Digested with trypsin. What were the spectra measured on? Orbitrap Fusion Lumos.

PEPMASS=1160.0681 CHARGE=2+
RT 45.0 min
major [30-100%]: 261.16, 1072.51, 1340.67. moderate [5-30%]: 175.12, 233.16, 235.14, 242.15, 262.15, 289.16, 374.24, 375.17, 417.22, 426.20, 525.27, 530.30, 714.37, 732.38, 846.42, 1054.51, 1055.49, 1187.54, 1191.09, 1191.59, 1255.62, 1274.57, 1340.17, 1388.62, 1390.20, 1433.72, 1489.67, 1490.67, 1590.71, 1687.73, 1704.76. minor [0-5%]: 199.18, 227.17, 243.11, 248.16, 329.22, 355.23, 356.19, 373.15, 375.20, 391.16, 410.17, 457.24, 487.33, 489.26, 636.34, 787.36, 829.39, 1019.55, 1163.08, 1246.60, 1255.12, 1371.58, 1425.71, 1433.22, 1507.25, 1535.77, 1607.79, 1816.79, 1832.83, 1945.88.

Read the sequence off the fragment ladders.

Given a precursor m/z of 1160.0681 and a charge of 2+, the neutral mass equals 2318.122 Da.

y series, C-terminal end first, starting from the mass of water plus a proton (19.018):
y1 175.12: +156.10 = R
y2 289.16: +114.04 = N
y3 417.22: +128.06 = Q
y4 530.30: +113.08 = L/I
y? 732.38: +202.08 = a mass that would fit A + M, or T + T
y? 846.42: +114.04 = N
y? 1072.51: +226.09 = a mass that would fit E + P
y? 1187.54: +115.03 = D
y? 1274.57: +87.03 = S
y? 1388.62: +114.05 = N
y? 1489.67: +101.05 = T
y? 1590.71: +101.04 = T
y? 1704.76: +114.05 = N
Remaining mass between the last y ion and MH+: 614.37 = an unresolved gap

From a start of one proton (1.007), the b ions read from the N-terminal end:
b2 261.16: +260.15 = a mass that would fit F + L/I
b3 374.24: +113.08 = L/I
b4 487.33: +113.09 = L/I

Between the cleavages of b 487.33 and y 1704.76, by the precursor mass: 128.05 = Q

So far the sequence reads <260.15>LLQNTTNSD<226.09>N<202.08>LQNR, with masses in place of the unread parts. Read L as L or I.

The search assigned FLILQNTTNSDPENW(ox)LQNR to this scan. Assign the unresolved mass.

FL weighs 260.152, for the gap of 260.15.
PE weighs 226.095, for the gap of 226.09.
W(ox) weighs 202.074, for the gap of 202.08.
Total: 2318.129 Da calculated, 2318.122 Da from the precursor.

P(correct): 0.90
Interpreted peaks:
175.12: y1
199.18: int(LI-CO)
227.17: int(LI)
233.16: a2
242.15: int(LQ)
243.11: int(QN)
261.16: b2
289.16: y2
355.23: int(ILQ)
356.19: int(LQN)
374.24: b3
417.22: y3
457.24: int(LQNT)
487.33: b4
530.30: y4
732.38: y5
829.39: y6-NH3
846.42: y6
1054.51: y8-H2O
1055.49: y8-NH3
1072.51: y8
1187.54: y9
1274.57: y10
1371.58: y11-NH3
1388.62: y11
1489.67: y12
1490.67: y12+i
1590.71: y13
1687.73: y14-NH3
1704.76: y14
1945.88: y16